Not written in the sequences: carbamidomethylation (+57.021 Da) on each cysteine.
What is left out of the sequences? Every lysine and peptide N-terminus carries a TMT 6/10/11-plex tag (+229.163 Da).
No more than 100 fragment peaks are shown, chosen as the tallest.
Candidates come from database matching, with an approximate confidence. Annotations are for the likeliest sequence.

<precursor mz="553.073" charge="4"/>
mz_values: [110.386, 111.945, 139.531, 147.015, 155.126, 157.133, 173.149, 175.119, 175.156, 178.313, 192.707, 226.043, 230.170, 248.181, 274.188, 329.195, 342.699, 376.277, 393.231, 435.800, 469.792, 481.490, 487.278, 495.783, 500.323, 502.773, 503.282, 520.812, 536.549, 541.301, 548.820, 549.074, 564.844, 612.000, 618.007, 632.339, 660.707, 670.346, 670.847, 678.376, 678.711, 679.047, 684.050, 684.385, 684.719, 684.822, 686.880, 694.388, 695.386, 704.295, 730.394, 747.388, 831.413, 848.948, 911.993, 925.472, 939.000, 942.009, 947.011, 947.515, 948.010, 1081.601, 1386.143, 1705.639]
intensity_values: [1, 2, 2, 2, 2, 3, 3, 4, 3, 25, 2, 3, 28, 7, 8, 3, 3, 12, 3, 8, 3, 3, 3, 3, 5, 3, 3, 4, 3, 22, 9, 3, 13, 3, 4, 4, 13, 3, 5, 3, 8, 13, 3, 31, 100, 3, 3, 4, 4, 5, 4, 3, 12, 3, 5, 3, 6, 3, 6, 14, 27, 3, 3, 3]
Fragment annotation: 376.277 y1 +K; 435.800 y3²⁺ +HK; 500.323 y4²⁺ +E; 564.844 y5²⁺ +E; 686.880 y7²⁺ +ED; 730.394 y8²⁺ +S; 393.231 b1 +Y; 1081.601 b5; 541.301 b5²⁺; 670.346 b7²⁺ +EE; 612.000 b9³⁺ +HK; 548.820 parent-NH3⁴⁺; 230.170 cleaved tag; 549.074 parent-NH3⁴⁺ iso1; 670.847 b7²⁺ iso1
Interpretation: YKSEDEEHKK [almost certain]
Chemical formula: C87[13C]16H165N19[15N]4O29 | Monoisotopic mass: 2208.2562 Da | Explained intensity: 25% | Measured neutral mass: 2208.263 Da

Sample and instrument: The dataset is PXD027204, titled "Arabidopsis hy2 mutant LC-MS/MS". Organism of origin: Arabidopsis thaliana. The sample: strain: Col-4; material: seedlings; genotype: wild type; medium: half-strength Murashige and Skoog, 1% sucrose, agar; fraction: 5. The sample was digested using trypsin. The spectra come from Orbitrap Fusion Lumos, and fragmentation was by HCD.